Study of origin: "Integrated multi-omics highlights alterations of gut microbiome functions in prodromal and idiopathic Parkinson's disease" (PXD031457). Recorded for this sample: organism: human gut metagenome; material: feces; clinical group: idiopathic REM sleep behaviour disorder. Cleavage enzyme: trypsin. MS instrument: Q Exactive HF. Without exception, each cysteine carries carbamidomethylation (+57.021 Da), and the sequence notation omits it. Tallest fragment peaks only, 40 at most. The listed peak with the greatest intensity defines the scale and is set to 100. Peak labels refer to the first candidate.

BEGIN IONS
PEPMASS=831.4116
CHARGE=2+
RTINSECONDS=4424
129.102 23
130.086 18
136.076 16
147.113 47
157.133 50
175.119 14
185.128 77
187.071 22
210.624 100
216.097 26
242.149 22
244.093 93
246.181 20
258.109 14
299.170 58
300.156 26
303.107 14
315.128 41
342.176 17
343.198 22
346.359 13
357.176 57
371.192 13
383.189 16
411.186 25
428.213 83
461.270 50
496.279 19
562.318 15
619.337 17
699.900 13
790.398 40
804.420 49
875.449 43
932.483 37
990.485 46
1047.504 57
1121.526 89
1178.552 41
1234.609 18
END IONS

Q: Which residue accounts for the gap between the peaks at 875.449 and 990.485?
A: A gap of 115.036 fits aspartate (D), residue mass 115.027.

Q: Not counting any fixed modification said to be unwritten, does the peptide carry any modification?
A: No reportable modification.

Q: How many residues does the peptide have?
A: 17 residues in total.

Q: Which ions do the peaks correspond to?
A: 129.102 (y1-H2O) | 130.086 (y1-NH3) | 147.113 (y1) | 157.133 (a2) | 185.128 (b2) | 187.071 (DA internal) | 216.097 (GTG internal) | 244.093 (NE internal) | 246.181 (y2) | 258.109 (DAA internal) | 299.170 (b3) | 315.128 (ANE internal) | 357.176 (NEI internal) | 411.186 (b4-NH3) | 428.213 (b4) | 461.270 (y5) | 562.318 (y6) | 619.337 (y7) | 804.420 (y9) | 875.449 (y10) | 990.485 (y11) | 1121.526 (y12) | 1234.609 (y13)

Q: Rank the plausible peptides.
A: LANEIMDAANGTGSAVK 99%

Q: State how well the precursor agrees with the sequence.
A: The calculated value is m/z 831.4118, and the resulting error is -0.2 ppm.

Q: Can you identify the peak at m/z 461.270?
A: At m/z 461.270: y5, corresponding to the last 5 residues (GSAVK), charge 1+.

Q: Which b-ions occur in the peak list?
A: b2, b3 and b4.

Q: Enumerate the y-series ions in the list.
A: y1, y2, y5, y6, y7, y9, y10, y11, y12 and y13.